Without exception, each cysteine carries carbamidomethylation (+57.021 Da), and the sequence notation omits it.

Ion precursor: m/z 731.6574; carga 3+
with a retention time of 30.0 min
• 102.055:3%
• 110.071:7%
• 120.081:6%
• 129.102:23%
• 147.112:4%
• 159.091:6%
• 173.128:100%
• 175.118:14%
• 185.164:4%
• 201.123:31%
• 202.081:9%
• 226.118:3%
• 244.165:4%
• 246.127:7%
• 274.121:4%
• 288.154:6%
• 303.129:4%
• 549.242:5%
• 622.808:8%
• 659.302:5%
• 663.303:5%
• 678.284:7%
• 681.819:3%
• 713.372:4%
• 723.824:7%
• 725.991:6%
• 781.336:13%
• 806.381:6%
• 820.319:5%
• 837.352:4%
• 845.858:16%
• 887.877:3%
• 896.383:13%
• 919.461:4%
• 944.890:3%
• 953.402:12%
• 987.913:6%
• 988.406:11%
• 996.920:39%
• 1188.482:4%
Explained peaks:
175.118 → y(1) +R
549.242 → y(4) +MNE
678.284 → y(5) +E
806.381 → y(6) +K
919.461 → y(7) +L
659.302 → y(10)++ +CTH
723.824 → y(11)++ +E
781.336 → y(12)++ +D
845.858 → y(13)++ +E
896.383 → y(14)++ +T
953.402 → y(15)++ +N
996.920 → y(16)++ +S
201.123 → b(2) +SL
288.154 → b(3) +S
837.352 → y(13)-NH3++
944.890 → y(15)-NH3++
987.913 → y(16)-H2O++
988.406 → y(16)-NH3++
173.128 → a(2)
202.081 → SN internal
303.129 → SNT internal
102.055 → E immonium
110.071 → H immonium
Candidate: SLSNTEDECTHLKEMNER
P(correct): 0.99
Next best: none
Modified residues: only the fixed ones | Chemical formula: C86H141N27O36S2 | Theoretical neutral mass: 2191.9474 Da | Mass error: +1.4 ppm | Source protein: Sarcolemmal membrane-associated protein (SLMAP, Q14BN4) | Position in protein: 278-295

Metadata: The analysed material came from Homo sapiens. Sample details: method: strong cation exchange fractionation; extract: strong cation exchange peptide fraction; fraction: SCX fraction 5. Enzyme: trypsin. Acquired with HCD fragmentation.